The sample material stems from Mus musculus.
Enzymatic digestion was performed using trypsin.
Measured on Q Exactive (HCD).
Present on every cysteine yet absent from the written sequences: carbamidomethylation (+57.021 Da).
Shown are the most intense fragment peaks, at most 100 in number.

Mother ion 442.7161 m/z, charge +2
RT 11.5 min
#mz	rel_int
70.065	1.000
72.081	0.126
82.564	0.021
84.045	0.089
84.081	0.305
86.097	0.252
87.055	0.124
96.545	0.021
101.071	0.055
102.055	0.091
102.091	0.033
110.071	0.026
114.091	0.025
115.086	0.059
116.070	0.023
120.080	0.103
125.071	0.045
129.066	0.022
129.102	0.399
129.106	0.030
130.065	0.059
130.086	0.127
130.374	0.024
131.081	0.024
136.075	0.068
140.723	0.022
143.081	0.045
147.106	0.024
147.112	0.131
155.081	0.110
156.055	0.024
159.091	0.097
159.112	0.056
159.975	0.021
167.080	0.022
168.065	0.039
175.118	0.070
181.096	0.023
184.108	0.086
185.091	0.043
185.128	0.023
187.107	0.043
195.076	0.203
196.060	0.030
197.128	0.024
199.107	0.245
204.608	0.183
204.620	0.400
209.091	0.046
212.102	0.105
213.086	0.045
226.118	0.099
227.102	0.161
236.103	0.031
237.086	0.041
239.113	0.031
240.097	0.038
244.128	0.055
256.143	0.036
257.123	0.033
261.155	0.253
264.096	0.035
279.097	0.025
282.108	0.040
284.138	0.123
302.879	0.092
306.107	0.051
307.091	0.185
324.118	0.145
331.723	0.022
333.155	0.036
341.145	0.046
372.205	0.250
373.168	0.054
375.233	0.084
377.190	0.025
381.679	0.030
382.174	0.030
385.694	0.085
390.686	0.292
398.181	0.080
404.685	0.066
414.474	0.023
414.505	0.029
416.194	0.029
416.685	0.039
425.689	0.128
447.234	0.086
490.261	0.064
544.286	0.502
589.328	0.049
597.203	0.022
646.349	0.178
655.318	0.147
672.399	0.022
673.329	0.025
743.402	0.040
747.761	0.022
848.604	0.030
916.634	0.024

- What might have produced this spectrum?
  NPEPWNK (99%)

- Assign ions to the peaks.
  70.065,imm P
84.045,imm E-H2O
84.081,imm K-NH3
87.055,a1
102.055,imm E
129.102,y1-H2O
130.086,y1-NH3
147.112,y1
159.091,imm W
184.108,a2
195.076,b2-NH3
212.102,b2
244.128,y2-NH3
261.155,y2
324.118,b3-NH3
341.145,b3
385.694,y6++
398.181,internal-PWN
447.234,y3
544.286,y4
655.318,y5-H2O
673.329,y5

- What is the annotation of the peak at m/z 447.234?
  The signal at m/z 447.234 is annotated y3: the last 3 residues (WNK), charge 1+.